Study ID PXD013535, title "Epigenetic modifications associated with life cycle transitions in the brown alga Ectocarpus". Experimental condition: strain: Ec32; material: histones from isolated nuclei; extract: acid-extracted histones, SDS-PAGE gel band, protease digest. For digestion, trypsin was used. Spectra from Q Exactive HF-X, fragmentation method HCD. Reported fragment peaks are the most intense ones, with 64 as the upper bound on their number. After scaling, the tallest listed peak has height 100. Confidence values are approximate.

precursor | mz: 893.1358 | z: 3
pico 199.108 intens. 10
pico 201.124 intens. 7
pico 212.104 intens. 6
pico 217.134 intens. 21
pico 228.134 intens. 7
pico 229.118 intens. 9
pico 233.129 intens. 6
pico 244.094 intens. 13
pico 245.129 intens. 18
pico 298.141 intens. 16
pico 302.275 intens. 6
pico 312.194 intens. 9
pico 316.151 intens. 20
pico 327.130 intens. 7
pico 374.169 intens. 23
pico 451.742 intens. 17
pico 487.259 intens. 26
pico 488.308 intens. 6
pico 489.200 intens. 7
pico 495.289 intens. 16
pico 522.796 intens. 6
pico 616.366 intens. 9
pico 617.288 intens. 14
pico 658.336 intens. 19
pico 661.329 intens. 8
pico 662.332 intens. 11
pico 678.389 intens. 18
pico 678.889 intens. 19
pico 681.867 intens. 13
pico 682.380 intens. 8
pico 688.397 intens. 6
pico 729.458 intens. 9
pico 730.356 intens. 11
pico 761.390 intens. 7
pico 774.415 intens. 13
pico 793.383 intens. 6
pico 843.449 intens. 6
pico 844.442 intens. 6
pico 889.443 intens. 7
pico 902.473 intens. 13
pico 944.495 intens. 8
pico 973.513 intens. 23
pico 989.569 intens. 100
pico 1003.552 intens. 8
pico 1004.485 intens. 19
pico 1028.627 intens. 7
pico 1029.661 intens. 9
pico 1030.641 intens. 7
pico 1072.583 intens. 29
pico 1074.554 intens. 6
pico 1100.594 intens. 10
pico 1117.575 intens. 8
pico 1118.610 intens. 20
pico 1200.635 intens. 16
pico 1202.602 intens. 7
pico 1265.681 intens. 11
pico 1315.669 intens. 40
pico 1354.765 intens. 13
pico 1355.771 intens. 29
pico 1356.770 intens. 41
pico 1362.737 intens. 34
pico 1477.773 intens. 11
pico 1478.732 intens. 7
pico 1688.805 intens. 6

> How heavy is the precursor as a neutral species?
Evaluating 3 × (m/z − 1.00728) gives 2676.386 Da.

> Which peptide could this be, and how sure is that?
TPLPDHIQAVQDPFEPYLQDIIK
Probability: 99%

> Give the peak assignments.
y(4): 488.31
y(5): 616.37
y(6): 729.46
y(8): 989.57
y(8)++: 495.29
y(9): 1118.61
y(10): 1265.68
y(11): 1362.74
y(11)++: 681.87
y(12): 1477.77
b(2): 199.11
b(3): 312.19
b(6): 661.33
b(7): 774.42
b(8): 902.47
b(8)++: 451.74
b(9): 973.51
b(9)++: 487.26
b(10): 1072.58
b(11): 1200.64
b(12): 1315.67
b(12)++: 658.34
y(9)-H2O: 1100.59
y(14)-NH3++: 844.44
internal-DI-CO: 201.12
internal-PF-CO: 217.13
internal-VQ: 228.13
internal-DI: 229.12
internal-QD: 244.09
internal-PF: 245.13
internal-PFE: 374.17
internal-DPFE: 489.20

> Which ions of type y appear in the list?
y4, y5, y6, y8, y9, y10, y11 and y12.

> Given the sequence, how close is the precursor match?
From the calculated m/z, 893.1339, an error of +2.1 ppm follows.

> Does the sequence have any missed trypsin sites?
It has none.

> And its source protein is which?
Ubiquinol cytochrome c reductase subunit QCR7 (QCR, D8LK78), residues 76 to 98.